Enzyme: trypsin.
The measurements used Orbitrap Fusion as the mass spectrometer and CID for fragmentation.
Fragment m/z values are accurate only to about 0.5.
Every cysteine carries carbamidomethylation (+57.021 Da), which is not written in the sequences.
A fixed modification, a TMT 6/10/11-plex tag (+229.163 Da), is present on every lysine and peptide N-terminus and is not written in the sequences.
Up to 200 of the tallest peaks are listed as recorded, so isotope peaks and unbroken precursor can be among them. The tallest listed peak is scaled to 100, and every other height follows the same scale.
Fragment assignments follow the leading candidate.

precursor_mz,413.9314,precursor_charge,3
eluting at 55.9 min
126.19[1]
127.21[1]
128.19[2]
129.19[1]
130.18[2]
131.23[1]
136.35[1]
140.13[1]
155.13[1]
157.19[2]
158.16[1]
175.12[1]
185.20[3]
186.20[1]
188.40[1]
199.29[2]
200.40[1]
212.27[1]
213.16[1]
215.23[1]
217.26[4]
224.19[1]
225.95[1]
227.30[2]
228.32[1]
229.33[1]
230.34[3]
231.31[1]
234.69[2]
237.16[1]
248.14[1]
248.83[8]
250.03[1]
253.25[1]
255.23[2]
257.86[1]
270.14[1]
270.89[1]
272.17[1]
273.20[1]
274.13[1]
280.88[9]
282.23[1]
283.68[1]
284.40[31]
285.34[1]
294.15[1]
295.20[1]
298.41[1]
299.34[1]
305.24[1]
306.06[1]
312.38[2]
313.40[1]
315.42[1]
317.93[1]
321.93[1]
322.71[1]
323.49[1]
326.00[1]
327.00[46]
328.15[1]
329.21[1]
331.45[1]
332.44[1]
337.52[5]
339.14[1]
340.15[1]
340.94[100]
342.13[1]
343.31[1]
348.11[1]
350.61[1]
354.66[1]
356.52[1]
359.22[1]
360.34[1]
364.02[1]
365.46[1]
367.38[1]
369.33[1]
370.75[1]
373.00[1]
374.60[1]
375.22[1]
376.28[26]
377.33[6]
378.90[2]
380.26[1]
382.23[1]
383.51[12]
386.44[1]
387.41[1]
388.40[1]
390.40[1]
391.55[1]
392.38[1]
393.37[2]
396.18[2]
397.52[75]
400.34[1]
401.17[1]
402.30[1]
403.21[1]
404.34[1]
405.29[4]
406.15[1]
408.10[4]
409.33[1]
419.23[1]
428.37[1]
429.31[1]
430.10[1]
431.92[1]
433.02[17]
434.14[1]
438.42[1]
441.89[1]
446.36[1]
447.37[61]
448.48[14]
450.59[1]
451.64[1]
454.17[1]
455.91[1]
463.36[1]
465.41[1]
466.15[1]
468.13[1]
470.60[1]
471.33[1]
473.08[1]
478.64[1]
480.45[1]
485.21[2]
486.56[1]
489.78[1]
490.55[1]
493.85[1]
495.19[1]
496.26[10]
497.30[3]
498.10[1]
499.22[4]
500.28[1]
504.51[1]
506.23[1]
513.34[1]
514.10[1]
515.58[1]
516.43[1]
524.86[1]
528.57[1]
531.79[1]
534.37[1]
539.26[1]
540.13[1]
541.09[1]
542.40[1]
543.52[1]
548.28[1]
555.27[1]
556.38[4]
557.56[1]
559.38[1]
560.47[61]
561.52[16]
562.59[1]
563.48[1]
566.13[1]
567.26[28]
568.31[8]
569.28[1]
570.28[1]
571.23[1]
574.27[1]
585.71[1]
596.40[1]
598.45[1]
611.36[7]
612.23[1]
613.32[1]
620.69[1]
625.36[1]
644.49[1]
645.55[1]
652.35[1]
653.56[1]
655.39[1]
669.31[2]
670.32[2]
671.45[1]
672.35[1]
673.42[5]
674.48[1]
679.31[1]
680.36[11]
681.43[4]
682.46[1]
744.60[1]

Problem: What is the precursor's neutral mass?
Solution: Take the m/z, subtract 1.00728, multiply what remains by 3, and you get 1238.772 Da.

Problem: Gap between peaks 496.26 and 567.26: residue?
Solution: The gap comes to 71.00. The residue that fits is alanine (A), residue mass 71.04.

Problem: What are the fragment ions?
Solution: 376.28 [y(1) +K], 447.37 [y(2) +A], 560.47 [y(3) +L], 280.88 [y(3)++], 673.42 [y(4) +L], 337.52 [y(4)++], 496.26 [b(2) +EH], 248.83 [b(2)++], 567.26 [b(3) +A], 284.40 [b(3)++], 680.36 [b(4) +L], 340.94 [b(4)++], 397.52 [b(5)++ +L], 433.02 [b(6)++ +A], 377.33 [y(1) isotope], 448.48 [y(2) isotope], 497.30 [b(2) isotope], 561.52 [y(3) isotope], 568.31 [b(3) isotope], 674.48 [y(4) isotope], 681.43 [b(4) isotope]

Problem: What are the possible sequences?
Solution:
#1 EHALLAK - high